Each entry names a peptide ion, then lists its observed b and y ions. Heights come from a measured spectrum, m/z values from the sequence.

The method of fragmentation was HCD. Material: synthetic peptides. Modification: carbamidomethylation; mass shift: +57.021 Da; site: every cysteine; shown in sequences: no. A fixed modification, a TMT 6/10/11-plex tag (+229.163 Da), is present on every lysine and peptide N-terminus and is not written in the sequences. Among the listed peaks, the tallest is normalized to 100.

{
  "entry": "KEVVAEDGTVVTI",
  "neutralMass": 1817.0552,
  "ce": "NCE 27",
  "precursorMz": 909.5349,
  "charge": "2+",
  "mz": [233.150, 332.218, 557.847, 615.361, 643.871, 694.395, 716.471, 743.930, 793.464, 815.539, 843.988, 914.608, 985.645, 1114.687, 1229.714, 1286.736, 1387.783, 1486.852, 1585.920],
  "int": [6, 2, 3, 27, 3, 42, 1, 84, 100, 1, 37, 4, 2, 2, 2, 1, 3, 3, 1],
  "annotation": ["y2", "y3", "b6^2", "b7^2", "b8^2", "b9^2", "b2", "b10^2", "b11^2", "b3", "b12^2", "b4", "b5", "b6", "b7", "b8", "b9", "b10", "b11"]
}

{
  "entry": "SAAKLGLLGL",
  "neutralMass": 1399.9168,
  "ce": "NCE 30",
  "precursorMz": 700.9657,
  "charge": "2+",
  "mz": [302.207, 317.202, 388.239, 459.276, 465.313, 493.824, 550.366, 585.397, 606.908, 635.418, 816.534, 929.618, 986.640, 1013.692, 1084.729, 1099.724],
  "int": [2, 6, 5, 3, 15, 19, 71, 2, 100, 42, 4, 2, 2, 4, 4, 2],
  "annotation": ["y3", "b1", "b2", "b3", "b5^2", "b6^2", "b7^2", "y6", "b8^2", "b9^2", "b4", "b5", "b6", "y8", "y9", "b7"]
}

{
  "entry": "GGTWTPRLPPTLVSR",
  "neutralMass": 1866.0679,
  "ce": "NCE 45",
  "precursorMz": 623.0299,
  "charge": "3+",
  "mz": [175.119, 262.151, 287.192, 336.706, 344.213, 361.219, 385.232, 445.261, 474.303, 493.274, 549.817, 568.351, 575.351, 598.343, 631.340, 646.869, 672.404, 697.393, 732.388, 753.935, 769.457, 829.441, 846.985, 882.541, 1422.822],
  "int": [100, 17, 16, 7, 12, 7, 6, 63, 11, 40, 23, 7, 20, 8, 48, 3, 43, 15, 50, 3, 79, 7, 2, 17, 3],
  "annotation": ["y1", "y2", "b1", "y6^2", "b2", "y3", "y7^2", "b3", "y4", "b7^2", "b8^2", "y10^2", "y5", "b9^2", "b4", "b10^2", "y6", "b11^2", "b5", "b12^2", "y7", "b6", "b14^2", "y8", "y12"]
}

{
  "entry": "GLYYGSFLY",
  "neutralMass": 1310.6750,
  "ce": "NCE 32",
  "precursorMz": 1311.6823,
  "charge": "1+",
  "mz": [287.192, 295.165, 400.276, 563.339, 726.402, 783.424, 870.456, 1017.524, 1130.608],
  "int": [19, 2, 59, 100, 56, 45, 71, 58, 33],
  "annotation": ["b1", "y2", "b2", "b3", "b4", "b5", "b6", "b7", "b8"]
}

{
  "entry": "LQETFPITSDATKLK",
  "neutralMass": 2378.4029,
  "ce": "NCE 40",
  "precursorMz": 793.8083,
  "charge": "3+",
  "mz": [343.254, 376.276, 423.812, 471.313, 474.336, 489.360, 509.855, 567.368, 600.355, 661.408, 701.403, 766.477, 840.011, 846.618, 848.472, 945.524, 946.032, 947.665, 1018.703, 1058.608, 1133.729, 1159.656, 1220.761, 1321.809, 1361.715, 1432.752, 1434.893, 1531.946],
  "int": [70, 80, 5, 46, 9, 27, 58, 7, 69, 15, 100, 32, 11, 13, 85, 10, 6, 11, 19, 14, 11, 5, 23, 21, 11, 10, 7, 16],
  "annotation": ["b1", "y1", "y3^2", "b2", "y4^2", "y2", "y5^2", "y6^2", "b3", "y8^2", "b4", "y10^2", "y11^2", "y3", "b5", "b6", "b13^2", "y4", "y5", "b7", "y6", "b8", "y7", "y8", "b10", "b11", "y9", "y10"]
}

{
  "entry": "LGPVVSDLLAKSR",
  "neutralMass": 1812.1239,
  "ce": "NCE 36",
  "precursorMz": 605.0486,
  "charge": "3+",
  "mz": [175.119, 262.151, 310.208, 343.254, 345.727, 400.276, 402.269, 458.811, 516.324, 559.840, 596.397, 609.374, 619.409, 690.446, 695.465, 707.435, 735.946, 776.497, 782.497, 803.530, 820.013, 897.524, 916.614, 1010.608, 1031.641, 1118.673, 1217.741],
  "int": [9, 3, 1, 19, 4, 14, 5, 100, 4, 4, 22, 3, 3, 7, 6, 11, 32, 2, 1, 4, 7, 27, 3, 3, 1, 4, 2],
  "annotation": ["y1", "y2", "y3^2", "b1", "y4^2", "b2", "y5^2", "y6^2", "y7^2", "y8^2", "b4", "y9^2", "y3", "y4", "b5", "y11^2", "y12^2", "b11^2", "b6", "y5", "b12^2", "b7", "y6", "b8", "y7", "y8", "y9"]
}

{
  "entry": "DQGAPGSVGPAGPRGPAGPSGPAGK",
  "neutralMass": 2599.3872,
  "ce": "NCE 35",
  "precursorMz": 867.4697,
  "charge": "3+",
  "mz": [301.197, 345.197, 376.276, 421.750, 433.297, 450.261, 473.256, 504.334, 530.277, 534.306, 562.817, 601.314, 658.409, 689.394, 698.367, 717.904, 738.891, 745.441, 753.423, 755.389, 767.402, 801.949, 830.460, 851.447, 879.994, 899.515, 923.510, 941.489, 952.021, 970.552, 972.000, 998.510, 1000.547, 1036.066, 1064.577, 1067.605, 1084.556, 1113.067, 1124.626, 1128.606, 1166.600, 1223.622, 1434.802],
  "int": [3, 89, 25, 3, 35, 5, 39, 4, 55, 6, 6, 94, 29, 8, 5, 13, 19, 10, 9, 8, 6, 13, 30, 5, 13, 30, 14, 20, 9, 6, 4, 19, 100, 12, 24, 15, 6, 4, 18, 22, 8, 51, 3],
  "annotation": ["y4^2", "b1", "y1", "y7^2", "y2", "y8^2", "b2", "y3", "b3", "y10^2", "y11^2", "b4", "y5", "y13^2", "b5", "y14^2", "b14^2", "y6", "y15^2", "b6", "b15^2", "y16^2", "y17^2", "b17^2", "y18^2", "y8", "y19^2", "b8", "y20^2", "y9", "b20^2", "b9", "y21^2", "y22^2", "y23^2", "y10", "b23^2", "b24^2", "y11", "y24^2", "b11", "b12", "y14"]
}

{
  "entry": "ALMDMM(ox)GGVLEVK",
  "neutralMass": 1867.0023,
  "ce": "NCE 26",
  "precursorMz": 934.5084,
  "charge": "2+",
  "mz": [301.207, 376.276, 414.291, 475.344, 545.332, 604.387, 660.359, 717.471, 784.408, 791.399, 816.539, 873.561, 930.582, 938.435, 995.456, 1077.618, 1151.546, 1208.658, 1264.630, 1323.685, 1393.673, 1454.725, 1492.741, 1567.810],
  "int": [30, 85, 36, 53, 28, 27, 100, 28, 3, 19, 4, 11, 28, 15, 5, 10, 15, 32, 10, 13, 16, 9, 18, 7],
  "annotation": ["b1", "y1", "b2", "y2", "b3", "y3", "b4", "y4", "y12^2", "b5", "y5", "y6", "y7", "b6", "b7", "y8", "b9", "y9", "b10", "y10", "b11", "y11", "b12", "y12"]
}